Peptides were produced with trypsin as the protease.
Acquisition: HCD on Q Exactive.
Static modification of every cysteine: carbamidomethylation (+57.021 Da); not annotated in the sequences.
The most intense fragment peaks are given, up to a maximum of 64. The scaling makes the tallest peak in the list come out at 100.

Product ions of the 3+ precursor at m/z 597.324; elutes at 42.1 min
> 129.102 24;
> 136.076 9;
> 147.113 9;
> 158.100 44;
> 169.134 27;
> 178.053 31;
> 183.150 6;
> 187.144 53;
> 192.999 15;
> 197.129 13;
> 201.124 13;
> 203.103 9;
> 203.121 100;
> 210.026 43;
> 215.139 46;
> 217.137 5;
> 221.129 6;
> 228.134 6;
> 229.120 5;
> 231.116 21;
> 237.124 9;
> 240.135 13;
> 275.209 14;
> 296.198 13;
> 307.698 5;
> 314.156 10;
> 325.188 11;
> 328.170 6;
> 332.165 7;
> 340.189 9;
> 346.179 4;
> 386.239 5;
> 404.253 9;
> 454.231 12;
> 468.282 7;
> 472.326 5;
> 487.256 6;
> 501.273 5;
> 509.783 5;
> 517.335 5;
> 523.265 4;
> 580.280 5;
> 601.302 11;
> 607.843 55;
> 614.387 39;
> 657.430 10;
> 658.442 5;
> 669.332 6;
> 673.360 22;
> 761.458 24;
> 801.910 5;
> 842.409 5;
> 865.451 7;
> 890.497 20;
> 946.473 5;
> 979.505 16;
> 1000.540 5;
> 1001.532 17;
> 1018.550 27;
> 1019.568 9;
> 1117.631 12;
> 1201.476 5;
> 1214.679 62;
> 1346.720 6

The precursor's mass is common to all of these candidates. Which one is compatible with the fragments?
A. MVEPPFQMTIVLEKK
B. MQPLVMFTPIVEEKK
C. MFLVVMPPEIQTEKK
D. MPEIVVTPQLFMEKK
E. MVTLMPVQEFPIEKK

E
The matched b and y ions number 5 for A, 3 for B, 3 for C, 3 for D and 16 for E.

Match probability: 0.99
Explained peaks:
203.121 a2
1214.679 y10
607.843 y10^2+
187.144 int TL-28
215.139 int TL
614.387 y5
169.134 int PV-28
1018.550 y8
761.458 y6
129.102 y1-18
673.360 y11^2+
231.116 b2
890.497 y7
1001.532 y8-17
275.209 y2
197.129 int PV
201.124 int VT
1117.631 y9
454.231 int PVQE
325.188 int PVQ
601.302 int PVQEF
314.156 b3-18
340.189 int PIE
147.113 y1
404.253 y3
332.165 b3
468.282 int PIEK
328.170 int MPV
487.256 int EFPI
228.134 int VQ
517.335 y4
386.239 y3-18
1000.540 y8-18
501.273 y8-17^2+
509.783 y8^2+
307.698 y5^2+
346.179 int TLM